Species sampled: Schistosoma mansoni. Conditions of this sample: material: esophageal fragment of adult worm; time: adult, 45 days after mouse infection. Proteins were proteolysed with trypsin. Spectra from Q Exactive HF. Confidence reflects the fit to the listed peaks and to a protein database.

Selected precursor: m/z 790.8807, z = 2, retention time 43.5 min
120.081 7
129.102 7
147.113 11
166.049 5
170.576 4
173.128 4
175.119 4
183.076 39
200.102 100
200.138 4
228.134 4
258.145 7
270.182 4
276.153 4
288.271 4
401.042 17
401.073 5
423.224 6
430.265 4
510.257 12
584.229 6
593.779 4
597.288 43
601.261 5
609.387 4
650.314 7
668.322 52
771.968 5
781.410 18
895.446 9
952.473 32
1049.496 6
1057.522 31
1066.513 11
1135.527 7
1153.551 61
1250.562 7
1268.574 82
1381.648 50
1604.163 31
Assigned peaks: 147.113 = y1, 276.153 = y2, 423.224 = y3, 510.257 = y4, 597.288 = y5, 668.322 = y6, 781.410 = y7, 895.446 = y8, 952.473 = y9, 1066.513 = y10, 1153.551 = y11, 1268.574 = y12, 1381.648 = y13, 200.102 = b2, 129.102 = y1-H2O, 258.145 = y2-H2O, 650.314 = y6-H2O, 1049.496 = y10-NH3, 1135.527 = y11-H2O, 1250.562 = y12-H2O, 183.076 = b2-NH3, 200.138 = int(NI-CO), 228.134 = int(NI), 120.081 = imm(F)
Proposed sequence: AQIDSNGNIASSFEK 0.99
Monoisotopic mass: 1579.7478 Da | Error: -0.6 ppm | Protein: Putative mitochondrial import receptor subunit tom40 (G4VRE1) | Protein's organism: Schistosoma mansoni | Residues whose order the peaks leave open: A1-Q2